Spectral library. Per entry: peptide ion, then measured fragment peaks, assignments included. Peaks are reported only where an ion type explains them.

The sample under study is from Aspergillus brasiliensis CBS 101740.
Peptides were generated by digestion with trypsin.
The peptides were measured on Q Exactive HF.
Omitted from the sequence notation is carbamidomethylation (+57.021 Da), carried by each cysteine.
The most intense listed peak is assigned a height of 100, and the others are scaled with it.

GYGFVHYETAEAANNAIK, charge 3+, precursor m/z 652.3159
136.0755;100 <immonium Y>
147.1123;19 <y1>
193.0969;98 <a2>
221.0918;14 <b2>
260.1972;12 <y2>
441.2246;23 <int. GFVH>
630.3569;26 <y6>
701.3913;33 <y7>
716.3586;13 <y13++>
830.4374;18 <y8>
901.4810;10 <y9>
1002.5382;14 <y10>
1107.4994;11 <b10-H2O>
1294.6244;16 <y12>
Match confidence: secure

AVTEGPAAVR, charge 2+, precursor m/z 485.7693
70.0656;12 <immonium P>
72.0814;28 <immonium V>
74.0604;7 <immonium T>
143.1178;100 <a2>
171.1127;49 <b2>
175.1185;25 <y1>
203.1023;23 <int. TE-CO>
231.0975;20 <int. TE>
254.1499;6 <b3-H2O>
257.1592;13 <y5++>
272.1586;8 <b3>
288.1180;6 <int. TEG>
345.2260;5 <y3>
416.2596;6 <y4>
441.2489;4 <y9-H2O++>
513.3137;28 <y5>
570.3353;90 <y6>
699.3719;24 <y7>
800.4243;49 <y8>
Match confidence: secure

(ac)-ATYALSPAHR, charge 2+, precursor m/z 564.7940
86.0969;62 <immonium L/I>
110.0714;17 <immonium H>
136.0754;100 <immonium Y>
173.1284;21 <int. LS-CO>
175.1185;31 <y1>
201.1219;10 <int. LS>
215.1025;30 <b2>
360.1546;25 <b3-H2O>
378.1662;44 <b3>
449.2021;30 <b4>
480.2706;51 <y4>
567.2969;68 <y5>
680.3851;72 <y6>
751.4153;58 <y7>
914.4830;22 <y8>
Match confidence: secure